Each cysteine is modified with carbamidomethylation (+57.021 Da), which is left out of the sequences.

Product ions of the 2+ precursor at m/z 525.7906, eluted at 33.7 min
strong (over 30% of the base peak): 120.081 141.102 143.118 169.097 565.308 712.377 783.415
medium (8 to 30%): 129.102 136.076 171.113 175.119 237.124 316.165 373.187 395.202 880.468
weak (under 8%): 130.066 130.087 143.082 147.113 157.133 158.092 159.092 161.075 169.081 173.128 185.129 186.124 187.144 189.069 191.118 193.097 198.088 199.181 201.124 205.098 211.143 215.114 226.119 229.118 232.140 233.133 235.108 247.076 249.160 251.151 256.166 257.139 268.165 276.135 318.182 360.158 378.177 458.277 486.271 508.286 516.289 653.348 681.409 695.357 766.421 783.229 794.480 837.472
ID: GLPAFGIYGR
Probability correct: 99%
Lower-ranked matches: none
Mods: none | Elemental formula: C50H75N13O12 | Calculated mass: 1049.5658 Da | Precursor mass error: +0.8 ppm | Matched intensity: 84% | Backbone bonds with an ion: 8 of 9 | Residues whose order the peaks leave open: G1-L2
Labelled peaks: {"141.102": "int PA-CO", "169.097": "int PA", "712.377": "y6", "143.118": "a2", "783.415": "y7", "565.308": "y5", "120.081": "F immonium", "880.468": "y8", "136.076": "Y immonium", "175.119": "y1", "395.202": "y3", "171.113": "b2", "316.165": "int PAF", "373.187": "int PAFG", "508.286": "y4", "378.177": "y3-NH3", "232.140": "y2", "158.092": "y1-NH3", "268.165": "b3", "458.277": "a5", "215.114": "y2-NH3", "318.182": "int FGI", "276.135": "int AFG", "486.271": "b5", "205.098": "int FG", "211.143": "int LP", "695.357": "y6-NH3"}

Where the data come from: Proteins were subjected to digestion with trypsin. The instrument was Q Exactive HF, and the fragmentation method was HCD.